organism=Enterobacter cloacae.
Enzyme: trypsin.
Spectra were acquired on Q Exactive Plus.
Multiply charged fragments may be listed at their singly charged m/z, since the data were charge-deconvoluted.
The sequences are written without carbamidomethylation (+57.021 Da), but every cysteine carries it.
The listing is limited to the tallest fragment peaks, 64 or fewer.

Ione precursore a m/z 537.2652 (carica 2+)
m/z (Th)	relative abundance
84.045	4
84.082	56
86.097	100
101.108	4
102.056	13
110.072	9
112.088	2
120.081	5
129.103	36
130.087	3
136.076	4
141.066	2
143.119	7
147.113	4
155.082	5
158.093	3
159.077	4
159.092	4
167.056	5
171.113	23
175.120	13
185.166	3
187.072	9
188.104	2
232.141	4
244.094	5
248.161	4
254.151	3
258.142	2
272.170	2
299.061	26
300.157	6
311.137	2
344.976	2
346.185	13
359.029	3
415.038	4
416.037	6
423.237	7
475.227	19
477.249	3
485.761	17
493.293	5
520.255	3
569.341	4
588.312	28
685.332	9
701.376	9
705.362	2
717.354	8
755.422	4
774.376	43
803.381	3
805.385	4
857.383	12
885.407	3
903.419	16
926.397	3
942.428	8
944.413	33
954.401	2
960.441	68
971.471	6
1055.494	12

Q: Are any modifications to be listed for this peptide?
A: Modifications to report: none.

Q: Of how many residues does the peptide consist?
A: The peptide has 10 residues.

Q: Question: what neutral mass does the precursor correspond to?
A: Take the m/z, subtract 1.00728, multiply what remains by 2, and you get 1072.516 Da.

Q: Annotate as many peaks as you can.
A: imm. E-H2O at 84.045, imm. L/I at 86.097, imm. E at 102.056, imm. R-NH3 at 112.088, a2 at 143.119, y1-NH3 at 158.093, internal GE-CO at 159.077, b2 at 171.113, y1 at 175.120, internal GE at 187.072, y2 at 232.141, internal EN at 244.094, b3 at 300.157, y3 at 346.185, y4 at 475.227, y5 at 588.312, y6 at 717.354, y7 at 774.376, y8-H2O at 885.407, y8 at 903.419, y9-H2O at 942.428, y9 at 960.441

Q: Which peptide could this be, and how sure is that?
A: IGEGELENGR
Certainty: confident, 99%